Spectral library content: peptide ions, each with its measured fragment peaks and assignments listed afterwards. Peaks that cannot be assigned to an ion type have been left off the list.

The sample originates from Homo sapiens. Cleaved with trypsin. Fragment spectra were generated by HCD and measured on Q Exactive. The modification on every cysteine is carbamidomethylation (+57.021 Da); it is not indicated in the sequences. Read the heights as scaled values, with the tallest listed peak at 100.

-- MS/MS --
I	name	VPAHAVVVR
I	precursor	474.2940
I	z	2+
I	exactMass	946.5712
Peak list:
70.07(75) Imm-P
72.08(47) Imm-V
110.07(65) Imm-H
112.09(7) Imm-R-17
141.10(15) int(PA-28)
158.09(10) y1-17
169.10(13) int(PA)
169.13(18) a2
175.12(100) y1
181.11(4) int(AH-28)
197.13(38) b2
209.10(23) int(AH)
257.16(4) y2-17
270.18(3) int(AVV)
280.14(6) int(AHA)
306.16(14) int(PAH)
340.71(82) y6^2
373.26(10) y3
376.23(16) y7^2
377.19(7) int(PAHA)
407.24(4) int(HAVV)
424.76(31) y8^2
472.32(30) y4
476.26(3) b5
543.36(65) y5
680.42(15) y6
751.45(18) y7
848.51(3) y8
Confidence in the match: 0.99